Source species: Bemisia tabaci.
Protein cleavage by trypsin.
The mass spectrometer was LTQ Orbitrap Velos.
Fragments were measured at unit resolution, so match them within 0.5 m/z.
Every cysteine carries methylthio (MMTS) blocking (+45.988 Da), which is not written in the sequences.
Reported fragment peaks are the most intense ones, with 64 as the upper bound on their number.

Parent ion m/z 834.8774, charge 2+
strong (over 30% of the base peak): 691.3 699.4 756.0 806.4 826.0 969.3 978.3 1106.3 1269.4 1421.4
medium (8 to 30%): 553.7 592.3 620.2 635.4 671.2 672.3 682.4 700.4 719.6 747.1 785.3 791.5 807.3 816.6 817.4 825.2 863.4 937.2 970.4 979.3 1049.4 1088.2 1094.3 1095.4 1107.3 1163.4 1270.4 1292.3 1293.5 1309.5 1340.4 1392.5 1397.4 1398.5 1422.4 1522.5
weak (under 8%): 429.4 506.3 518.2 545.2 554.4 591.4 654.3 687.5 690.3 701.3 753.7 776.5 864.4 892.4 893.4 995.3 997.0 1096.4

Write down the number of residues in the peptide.
Number of residues: 15.

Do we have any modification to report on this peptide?
None.

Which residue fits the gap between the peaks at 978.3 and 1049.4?
The difference is 71.1, which corresponds to alanine (A), residue mass 71.0.

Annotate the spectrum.
506.3 y4+, 620.2 y5+ +N, 691.3 y6+ +A, 806.4 y7+ +D, 969.3 y8+ +Y, 1106.3 y9+ +H, 553.7 y9++, 1269.4 y10+ +Y, 635.4 y10++, 1340.4 y11+ +A, 1397.4 y12+ +G, 699.4 y12++, 756.0 y13++ +I, 791.5 y14++ +A, 863.4 b8+, 978.3 b9+ +D, 1049.4 b10+ +A, 1163.4 b11+ +N, 1292.3 b12+ +E, 1421.4 b13+ +E, 1522.5 b14+ +T, 1088.2 y9-H2O+, 690.3 y12-H2O++, 545.2 b6-H2O+, 826.0 parent-H2O++, 807.3 y7+ M+1, 864.4 b8+ M+1, 970.4 y8+ M+1, 979.3 b9+ M+1, 1107.3 y9+ M+1, 1270.4 y10+ M+1, 1293.5 b12+ M+1, 1398.5 y12+ M+1, 1422.4 b13+ M+1

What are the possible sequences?
  SAIGAYHYDANEETK (prob. 99%)

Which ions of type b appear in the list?
b8, b9, b10, b11, b12, b13 and b14.

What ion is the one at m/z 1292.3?
Peak m/z 1292.3 -> b12+: the first 12 residues (SAIGAYHYDANE), charge 1+.

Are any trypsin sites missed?
Count: 0.

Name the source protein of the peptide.
glutathione transferase (A0A6C0M9Q7), residues 100 to 114 (not unique: other genes encoding it, 3).